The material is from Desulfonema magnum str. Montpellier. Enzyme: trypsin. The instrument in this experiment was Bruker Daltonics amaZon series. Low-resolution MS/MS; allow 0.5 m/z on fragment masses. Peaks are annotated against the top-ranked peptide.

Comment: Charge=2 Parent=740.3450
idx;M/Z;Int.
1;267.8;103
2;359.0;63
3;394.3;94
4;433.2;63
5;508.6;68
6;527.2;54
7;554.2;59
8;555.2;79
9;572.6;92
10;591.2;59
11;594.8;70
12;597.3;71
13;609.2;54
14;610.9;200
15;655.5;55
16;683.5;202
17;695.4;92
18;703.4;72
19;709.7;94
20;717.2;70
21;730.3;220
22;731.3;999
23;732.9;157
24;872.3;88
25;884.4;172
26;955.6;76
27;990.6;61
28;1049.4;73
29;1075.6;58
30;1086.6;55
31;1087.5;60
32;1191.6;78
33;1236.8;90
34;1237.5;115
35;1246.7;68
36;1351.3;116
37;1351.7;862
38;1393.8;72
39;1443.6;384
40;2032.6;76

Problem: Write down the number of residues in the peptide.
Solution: The peptide has 13 residues.

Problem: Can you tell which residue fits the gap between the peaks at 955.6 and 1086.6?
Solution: The interval measures 131.0 and matches methionine (M), residue mass 131.0.

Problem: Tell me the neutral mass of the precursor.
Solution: The expression (m/z − 1.00728) × 2 evaluates to 1478.675 Da.

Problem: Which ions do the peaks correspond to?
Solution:
y3+: 394.3
y6+: 709.7
y7+: 872.3
y11+: 1236.8
y12+: 1351.7
b8+: 884.4
b9+: 955.6
b10+: 1086.6
b11+: 1246.7
b6-NH3+: 591.2
precursor-H2O++: 731.3

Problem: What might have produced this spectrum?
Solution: KDYGGSYLAMC[Carbamidomethyl]SK, 99%

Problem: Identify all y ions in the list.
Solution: y3, y6, y7, y11 and y12.